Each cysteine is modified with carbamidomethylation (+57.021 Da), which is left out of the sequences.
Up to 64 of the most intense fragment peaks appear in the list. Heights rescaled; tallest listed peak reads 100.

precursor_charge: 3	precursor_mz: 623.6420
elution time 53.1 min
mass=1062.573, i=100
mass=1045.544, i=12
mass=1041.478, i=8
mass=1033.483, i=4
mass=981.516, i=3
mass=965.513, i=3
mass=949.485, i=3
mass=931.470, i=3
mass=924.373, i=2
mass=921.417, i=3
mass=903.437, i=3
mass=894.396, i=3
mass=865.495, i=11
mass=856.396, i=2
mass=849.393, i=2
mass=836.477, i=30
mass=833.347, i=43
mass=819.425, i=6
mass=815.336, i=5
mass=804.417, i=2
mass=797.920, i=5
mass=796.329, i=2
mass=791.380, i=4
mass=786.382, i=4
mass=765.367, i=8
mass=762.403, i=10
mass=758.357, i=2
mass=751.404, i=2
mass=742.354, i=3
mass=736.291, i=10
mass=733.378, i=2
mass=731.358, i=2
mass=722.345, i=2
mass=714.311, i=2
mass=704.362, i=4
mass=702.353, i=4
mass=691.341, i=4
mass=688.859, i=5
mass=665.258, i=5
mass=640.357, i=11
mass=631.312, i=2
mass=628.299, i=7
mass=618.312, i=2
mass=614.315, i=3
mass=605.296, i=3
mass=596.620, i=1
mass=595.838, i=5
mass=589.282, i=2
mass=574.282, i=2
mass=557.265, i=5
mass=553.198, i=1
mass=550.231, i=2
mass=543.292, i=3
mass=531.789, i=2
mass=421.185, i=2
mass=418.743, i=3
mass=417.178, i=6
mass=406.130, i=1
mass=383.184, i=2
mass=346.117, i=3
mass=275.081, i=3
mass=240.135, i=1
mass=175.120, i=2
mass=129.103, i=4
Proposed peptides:
1. NCAFGEKPEPVNTHLR [secure, 99%]
Mods: only the fixed ones; Mass error: +2.3 ppm; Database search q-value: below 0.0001; Source protein: 40S ribosomal protein S15, putative (BN1205_034990, B9PSN8); Taxon: Toxoplasma gondii; Order taken from the database: N1-C2, G5-E6, P10-V11, N12-L15
Fragment ions:
mass=1062.573, i=100, id=y9
mass=1045.544, i=12, id=y9-NH3
mass=1041.478, i=8, id=none
mass=1033.483, i=4, id=none
mass=981.516, i=3, id=none
mass=965.513, i=3, id=y8
mass=949.485, i=3, id=none
mass=931.470, i=3, id=none
mass=924.373, i=2, id=none
mass=921.417, i=3, id=none
mass=903.437, i=3, id=none
mass=894.396, i=3, id=none
mass=865.495, i=11, id=none
mass=856.396, i=2, id=none
mass=849.393, i=2, id=none
mass=836.477, i=30, id=y7
mass=833.347, i=43, id=none
mass=819.425, i=6, id=none
mass=815.336, i=5, id=none
mass=804.417, i=2, id=none
mass=797.920, i=5, id=y14^2+
mass=796.329, i=2, id=none
mass=791.380, i=4, id=none
mass=786.382, i=4, id=none
mass=765.367, i=8, id=none
mass=762.403, i=10, id=y13^2+
mass=758.357, i=2, id=none
mass=751.404, i=2, id=none
mass=742.354, i=3, id=none
mass=736.291, i=10, id=none
mass=733.378, i=2, id=none
mass=731.358, i=2, id=none
mass=722.345, i=2, id=none
mass=714.311, i=2, id=b13-NH3^2+
mass=704.362, i=4, id=none
mass=702.353, i=4, id=none
mass=691.341, i=4, id=none
mass=688.859, i=5, id=y12^2+
mass=665.258, i=5, id=none
mass=640.357, i=11, id=y5
mass=631.312, i=2, id=none
mass=628.299, i=7, id=none
mass=618.312, i=2, id=none
mass=614.315, i=3, id=none
mass=605.296, i=3, id=none
mass=596.620, i=1, id=none
mass=595.838, i=5, id=y10^2+
mass=589.282, i=2, id=none
mass=574.282, i=2, id=none
mass=557.265, i=5, id=none
mass=553.198, i=1, id=none
mass=550.231, i=2, id=none
mass=543.292, i=3, id=none
mass=531.789, i=2, id=y9^2+
mass=421.185, i=2, id=none
mass=418.743, i=3, id=y7^2+
mass=417.178, i=6, id=none
mass=406.130, i=1, id=none
mass=383.184, i=2, id=none
mass=346.117, i=3, id=b3
mass=275.081, i=3, id=b2
mass=240.135, i=1, id=none
mass=175.120, i=2, id=y1
mass=129.103, i=4, id=none

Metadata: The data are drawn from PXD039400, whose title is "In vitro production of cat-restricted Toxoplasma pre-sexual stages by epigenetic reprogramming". Organisms in this study: Homo sapiens and Toxoplasma gondii RH. Sample conditions: strain: RH AP2XII-1 mAID / AP2XI-2 mAID; material: infected human foreskin fibroblast cells; genotype: AP2XII-1 and AP2XI-2 conditional double knockdown (auxin-inducible degron); treatment: indole-3-acetic acid (AP2 depletion); time: 48 h; medium: DMEM with 10% fetal bovine serum. The proteins were cleaved with trypsin. Spectra were acquired on Q Exactive HF.